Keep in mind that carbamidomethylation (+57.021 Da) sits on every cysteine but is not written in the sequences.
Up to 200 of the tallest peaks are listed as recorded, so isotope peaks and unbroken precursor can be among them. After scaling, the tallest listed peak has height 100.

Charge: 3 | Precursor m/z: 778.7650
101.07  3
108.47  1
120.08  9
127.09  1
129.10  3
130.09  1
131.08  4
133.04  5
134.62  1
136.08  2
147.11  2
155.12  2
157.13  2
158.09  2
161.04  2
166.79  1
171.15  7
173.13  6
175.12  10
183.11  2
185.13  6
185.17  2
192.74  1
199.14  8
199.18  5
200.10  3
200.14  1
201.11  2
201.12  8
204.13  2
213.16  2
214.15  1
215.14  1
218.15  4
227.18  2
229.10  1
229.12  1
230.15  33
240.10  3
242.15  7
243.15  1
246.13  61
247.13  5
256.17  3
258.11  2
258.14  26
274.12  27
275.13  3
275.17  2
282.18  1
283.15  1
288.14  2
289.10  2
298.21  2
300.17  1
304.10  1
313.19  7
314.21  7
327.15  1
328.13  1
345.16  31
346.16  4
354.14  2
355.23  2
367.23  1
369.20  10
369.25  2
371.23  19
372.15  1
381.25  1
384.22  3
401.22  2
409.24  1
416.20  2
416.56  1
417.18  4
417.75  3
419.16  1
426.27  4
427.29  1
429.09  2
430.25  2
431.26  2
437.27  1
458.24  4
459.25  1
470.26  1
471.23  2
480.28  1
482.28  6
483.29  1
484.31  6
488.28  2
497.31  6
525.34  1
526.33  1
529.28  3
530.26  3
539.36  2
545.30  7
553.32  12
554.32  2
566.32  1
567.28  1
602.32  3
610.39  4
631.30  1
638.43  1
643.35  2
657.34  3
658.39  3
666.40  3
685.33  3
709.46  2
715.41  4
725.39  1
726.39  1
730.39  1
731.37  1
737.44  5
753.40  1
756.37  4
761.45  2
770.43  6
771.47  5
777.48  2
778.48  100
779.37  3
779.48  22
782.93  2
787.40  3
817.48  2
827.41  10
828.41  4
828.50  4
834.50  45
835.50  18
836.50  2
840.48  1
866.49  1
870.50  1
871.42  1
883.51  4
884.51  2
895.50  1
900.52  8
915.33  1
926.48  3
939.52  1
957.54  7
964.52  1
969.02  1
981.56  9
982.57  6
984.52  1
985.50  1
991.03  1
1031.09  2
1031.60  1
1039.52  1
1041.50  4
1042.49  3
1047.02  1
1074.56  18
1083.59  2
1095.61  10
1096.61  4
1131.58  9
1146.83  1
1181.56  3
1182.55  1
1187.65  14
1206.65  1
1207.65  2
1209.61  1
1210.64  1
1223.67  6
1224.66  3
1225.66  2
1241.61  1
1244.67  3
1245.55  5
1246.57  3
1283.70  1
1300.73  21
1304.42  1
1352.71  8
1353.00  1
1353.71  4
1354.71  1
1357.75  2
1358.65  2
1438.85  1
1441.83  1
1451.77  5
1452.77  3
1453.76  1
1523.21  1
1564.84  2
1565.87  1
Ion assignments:
  369.20 y3
  482.28 y4
  553.32 y5
  666.40 y6
  737.44 y7
  834.50 y8
  417.75 y8^2
  981.56 y9
  1095.61 y10
  1223.67 y11
  1352.71 y12
  1451.77 y13
  726.39 y13^2
  782.93 y14^2
  1031.09 y19^2
  274.12 b2
  345.16 b3
  458.24 b4
  529.28 b5
  657.34 b6
  770.43 b7
  883.51 b8
  817.48 y8-17
  1206.65 y11-17
  327.15 b3-18
  753.40 b7-17
  866.49 b8-17
  133.04 a1
  246.13 a2
  430.25 a4
  157.13 int(IA-28)
  185.13 int(IA)
  185.17 int(LV-28)
  199.18 int(LL-28)
  200.10 int(AQ)
  201.12 int(VE-28)
  213.16 int(LV)
  214.15 int(QL-28)
  227.18 int(LL)
  229.12 int(VE)
  240.10 int(EQ-18)
  242.15 int(QL)
  256.17 int(ALA)
  258.11 int(EQ)
  282.18 int(PAI)
  298.21 int(IAL)
  313.19 int(LAQ)
  354.14 int(EQN-18)
  355.23 int(QLL)
  369.25 int(IALA)
  372.15 int(EQN)
  384.22 int(ALAQ)
  426.27 int(LAQL)
  470.26 int(LVEQ)
  101.07 Q immonium
  120.08 F immonium
  243.15 int(QL) 13C
  247.13 a2 13C
  275.13 b2 13C
  346.16 b3 13C
  459.25 b4 13C
  483.29 y4 13C
  554.32 y5 13C
  835.50 y8 13C
  836.50 y8 13C2
  884.51 b8 13C
  982.57 y9 13C
  1031.60 y19^2 13C
  1096.61 y10 13C
  1224.66 y11 13C
  1225.66 y11 13C2
  1353.71 y12 13C
  1354.71 y12 13C2
  1452.77 y13 13C
Match: CIALAQLLVEQNFPAIAIHRG - near certain, 99%
Modified residues: only the fixed ones
Calculated mass: 2333.2678 Da
Precursor error: +2.3 ppm
Bond coverage: 17 of 20
Stretches of unproven order: C1-I2, H19-G21

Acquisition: The sample derives from Homo sapiens. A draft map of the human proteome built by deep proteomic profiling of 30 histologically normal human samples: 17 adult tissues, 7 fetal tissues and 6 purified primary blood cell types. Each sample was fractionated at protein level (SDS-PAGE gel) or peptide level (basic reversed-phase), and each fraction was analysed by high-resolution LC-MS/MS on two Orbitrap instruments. Sample conditions: clinical group: histologically normal; time: adult; material: CD4+ T cells; extract: SDS-PAGE gel protein fractionation; method: gel fractionation, LTQ Orbitrap Velos; fraction: 27. Fragmentation method: HCD.